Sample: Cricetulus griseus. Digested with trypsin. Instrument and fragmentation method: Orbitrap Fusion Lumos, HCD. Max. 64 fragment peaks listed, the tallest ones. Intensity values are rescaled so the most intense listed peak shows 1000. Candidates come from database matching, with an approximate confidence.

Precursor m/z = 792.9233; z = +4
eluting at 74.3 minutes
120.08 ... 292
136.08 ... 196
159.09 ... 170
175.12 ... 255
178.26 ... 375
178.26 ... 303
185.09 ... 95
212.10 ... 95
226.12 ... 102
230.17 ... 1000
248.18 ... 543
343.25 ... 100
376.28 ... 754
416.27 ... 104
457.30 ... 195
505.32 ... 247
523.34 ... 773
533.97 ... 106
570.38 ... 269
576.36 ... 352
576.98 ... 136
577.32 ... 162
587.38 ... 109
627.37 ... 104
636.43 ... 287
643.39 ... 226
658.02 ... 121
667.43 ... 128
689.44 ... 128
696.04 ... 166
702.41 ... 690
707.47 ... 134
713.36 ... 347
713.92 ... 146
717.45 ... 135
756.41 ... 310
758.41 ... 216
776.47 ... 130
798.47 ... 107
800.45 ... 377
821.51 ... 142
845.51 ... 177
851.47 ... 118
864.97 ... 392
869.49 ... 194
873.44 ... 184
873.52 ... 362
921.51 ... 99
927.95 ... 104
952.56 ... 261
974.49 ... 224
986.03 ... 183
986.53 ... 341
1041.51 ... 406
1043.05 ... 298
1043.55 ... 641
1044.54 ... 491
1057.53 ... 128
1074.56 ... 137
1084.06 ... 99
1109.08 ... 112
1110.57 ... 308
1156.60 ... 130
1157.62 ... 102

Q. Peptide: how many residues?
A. A total of 23 residues.

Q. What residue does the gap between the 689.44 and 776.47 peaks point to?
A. The separation is 87.03, consistent with serine (S) at residue mass 87.03.

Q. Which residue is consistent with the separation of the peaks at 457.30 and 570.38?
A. The distance between the peaks is 113.08, which fits the residue mass of leucine or isoleucine (L/I), 113.08.

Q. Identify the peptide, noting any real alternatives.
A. (tmt)-NLIFQMYDEGEREINITPSLAEK(tmt)
Confidence: 98%
Other candidates: none close

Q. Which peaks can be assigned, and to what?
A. {"y(1)": 376.28, "y(2)": 505.32, "y(3)": 576.36, "y(4)": 689.44, "y(5)": 776.47, "y(6)": 873.52, "b(2)": 457.30, "b(3)": 570.38, "b(4)": 717.45, "b(5)": 845.51, "b(13)^2": 927.95, "b(15)^2": 1041.51, "F immonium": 120.08, "Y immonium": 136.08, "whole tag": 230.17}

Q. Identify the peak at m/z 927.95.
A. The annotation at m/z 927.95 is b(13)^2, which stands for the first 13 residues (NLIFQMYDEGERE), charge 2+.